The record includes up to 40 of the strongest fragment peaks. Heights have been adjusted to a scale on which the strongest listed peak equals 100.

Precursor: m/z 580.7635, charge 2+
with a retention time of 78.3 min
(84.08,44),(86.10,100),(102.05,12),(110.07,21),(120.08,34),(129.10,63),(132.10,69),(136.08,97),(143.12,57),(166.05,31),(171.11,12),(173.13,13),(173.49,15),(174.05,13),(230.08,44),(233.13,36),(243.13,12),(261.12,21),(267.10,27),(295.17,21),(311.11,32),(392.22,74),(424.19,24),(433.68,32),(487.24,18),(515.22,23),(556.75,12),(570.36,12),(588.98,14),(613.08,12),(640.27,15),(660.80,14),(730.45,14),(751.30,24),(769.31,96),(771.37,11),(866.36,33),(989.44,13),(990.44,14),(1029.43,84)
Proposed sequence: YM(ox)LSEEPYI
ID confidence: 0.99
Monoisotopic mass: 1159.5107 Da
Bonds covered: 6 of 8
Residues the ladder does not order: Y1-M2, S4-E5
Labelled peaks: immonium L/I (86.10), immonium E (102.05), y1 (132.10), immonium Y (136.08), internal PY-CO (233.13), internal PY (261.12), y2 (295.17), b2 (311.11), y3 (392.22), b3 (424.19), b5 (640.27), b6-H2O (751.30), b6 (769.31), b7 (866.36), b8 (1029.43)

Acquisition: The origin of the sample is Homo sapiens. Recorded for this sample: run type: fraction series; strain: SK-N-MC expressing HLA-A*02:01; material: cells; health: Ewing sarcoma; treatment: interferon gamma; dose: 100 IU/mL; time: 24 h; extract: HLA class I peptides (bb7.2 immunoprecipitation); fraction: 4. The peptides under study were measured in the absence of a protease digestion step. Peptides were fragmented with HCD and the spectra were recorded on Orbitrap Fusion.